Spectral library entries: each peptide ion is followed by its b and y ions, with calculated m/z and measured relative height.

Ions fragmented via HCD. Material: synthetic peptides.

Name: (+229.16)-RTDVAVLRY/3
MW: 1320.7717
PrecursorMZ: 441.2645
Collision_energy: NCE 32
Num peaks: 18
182.081 40 y1
193.639 40 b1^2
244.163 30 b2^2
301.677 999 b3^2
338.182 20 y2
351.211 40 b4^2
386.729 150 b5^2
436.264 270 b6^2
451.266 140 y3
492.806 120 b7^2
550.335 200 y4
602.346 10 b3
621.372 280 y5
720.440 400 y6
772.451 40 b5
835.467 30 y7
871.520 50 b6
936.515 20 y8

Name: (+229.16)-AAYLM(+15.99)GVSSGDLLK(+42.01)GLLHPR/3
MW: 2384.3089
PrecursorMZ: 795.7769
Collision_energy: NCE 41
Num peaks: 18
175.119 250 y1
272.172 669 y2
301.207 140 b1
372.244 380 b2
409.231 310 y3
522.315 220 y4
535.308 989 b3
635.399 110 y5
648.392 999 b4
692.420 609 y6
795.427 220 b5
852.449 300 b6
862.526 390 y7
951.517 90 b7
975.610 270 y8
1088.694 140 y9
1260.742 100 y11
1434.806 130 y13

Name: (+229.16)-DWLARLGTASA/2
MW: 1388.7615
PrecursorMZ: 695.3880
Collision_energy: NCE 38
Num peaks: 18
177.087 260 y2
248.124 40 y3
345.197 999 b1
436.253 250 b5^2
492.795 20 b6^2
521.306 40 b7^2
531.276 370 b2
571.830 110 b8^2
607.348 100 b9^2
644.361 549 b3
650.864 110 b10^2
675.378 60 y7
715.398 230 b4
746.416 180 y8
859.500 110 y9
871.499 20 b5
1041.604 20 b7
1045.579 559 y10

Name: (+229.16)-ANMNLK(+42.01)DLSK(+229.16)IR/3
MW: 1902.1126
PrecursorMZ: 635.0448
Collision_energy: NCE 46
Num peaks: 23
175.119 949 y1
288.203 150 y2
301.207 569 b1
323.234 30 y3^2
366.750 50 y4^2
415.250 999 b2
423.292 549 y5^2
480.806 30 y6^2
546.291 420 b3
565.858 10 y7^2
622.400 30 y8^2
660.334 639 b4
679.422 20 y9^2
732.493 80 y4
773.418 210 b5
845.577 160 y5
960.604 120 y6
1058.550 100 b7
1130.709 80 y7
1171.634 10 b8
1243.794 30 y8
1258.666 20 b9
1357.836 30 y9

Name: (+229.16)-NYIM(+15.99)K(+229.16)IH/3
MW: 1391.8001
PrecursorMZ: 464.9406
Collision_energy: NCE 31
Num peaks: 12
156.077 999 y1
269.161 102 y2
313.713 34 y3^2
344.213 148 b1
387.231 34 y4^2
507.276 715 b2
562.831 534 b5^2
619.373 375 b6^2
620.361 363 b3
626.419 102 y3
767.396 34 b4
773.454 45 y4

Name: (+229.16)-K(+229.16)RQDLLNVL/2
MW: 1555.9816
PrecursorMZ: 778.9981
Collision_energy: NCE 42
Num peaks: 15
132.102 10 y1
231.170 30 y2
493.811 999 b4^2
550.353 140 b5^2
587.428 30 b1
606.895 120 b6^2
663.917 470 b7^2
713.451 50 b8^2
743.529 10 b2
814.467 30 y7
970.568 40 y8
986.615 50 b4
1099.699 20 b5
1212.783 10 b6
1326.826 30 b7

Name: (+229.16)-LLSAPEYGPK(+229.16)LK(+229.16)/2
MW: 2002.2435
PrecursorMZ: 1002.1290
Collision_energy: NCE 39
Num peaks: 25
343.254 969 b1
376.276 340 y1
456.338 689 b2
489.360 160 y2
543.370 999 b3
582.381 90 y6^2
614.407 609 b4
695.429 300 y8^2
711.460 30 b5
730.948 60 y9^2
757.953 80 b10^2
774.464 30 y10^2
814.495 40 b11^2
831.006 50 y11^2
840.503 130 b6
943.670 280 y4
1000.692 350 y5
1003.566 90 b7
1060.588 60 b8
1163.755 190 y6
1292.798 30 y7
1389.851 370 y8
1460.888 70 y9
1547.920 100 y10
1661.004 40 y11